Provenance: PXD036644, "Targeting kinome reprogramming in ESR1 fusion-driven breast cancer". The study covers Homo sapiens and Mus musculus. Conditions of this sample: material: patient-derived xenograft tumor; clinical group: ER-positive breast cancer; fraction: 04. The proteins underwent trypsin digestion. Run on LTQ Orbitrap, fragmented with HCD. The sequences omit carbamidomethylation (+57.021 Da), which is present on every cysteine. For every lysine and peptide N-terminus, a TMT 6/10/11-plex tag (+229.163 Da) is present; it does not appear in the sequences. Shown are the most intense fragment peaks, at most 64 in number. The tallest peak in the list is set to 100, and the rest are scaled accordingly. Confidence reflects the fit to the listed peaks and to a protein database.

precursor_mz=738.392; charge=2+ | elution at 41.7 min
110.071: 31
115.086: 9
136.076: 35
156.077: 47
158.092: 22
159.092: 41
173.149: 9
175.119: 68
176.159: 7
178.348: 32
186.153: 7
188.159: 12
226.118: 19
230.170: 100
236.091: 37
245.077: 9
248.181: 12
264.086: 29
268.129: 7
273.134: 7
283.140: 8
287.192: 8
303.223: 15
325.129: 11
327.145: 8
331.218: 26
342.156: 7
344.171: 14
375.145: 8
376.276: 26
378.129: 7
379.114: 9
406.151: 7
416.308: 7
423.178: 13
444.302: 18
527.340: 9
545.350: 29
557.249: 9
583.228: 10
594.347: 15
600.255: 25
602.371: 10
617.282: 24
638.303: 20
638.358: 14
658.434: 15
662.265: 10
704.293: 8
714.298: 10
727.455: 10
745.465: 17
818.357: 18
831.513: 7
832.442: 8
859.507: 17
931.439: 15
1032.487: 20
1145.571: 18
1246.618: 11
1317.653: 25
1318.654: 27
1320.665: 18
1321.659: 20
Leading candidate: TLTISNPQGCR - near certain, 99%
Mods: only the fixed ones; Elemental formula: C58[13C]4H107N18[15N]O20S; Cleavages seen: 7 of 10; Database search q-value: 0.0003; Species: Mus musculus; Precursor neutral mass: 1474.769 Da; Order not fixed by the main ion series: P7-C10
Annotation: tag ion = 230.170; y1 = 175.119; b3 = 545.350; b1 = 331.218; y5-NH3 = 600.255; y5 = 617.282; y1-NH3 = 158.092; y9 = 1032.487; b2 = 444.302; y10 = 1145.571; y7 = 818.357; b5 = 745.465; b6 = 859.507; b4 = 658.434; y8 = 931.439; a1 = 303.223; y6-NH3 = 714.298; b5-H2O = 727.455; b3-H2O = 527.340; y3-NH3 = 375.145; int(PQG) = 283.140; a6 = 831.513; a2 = 416.308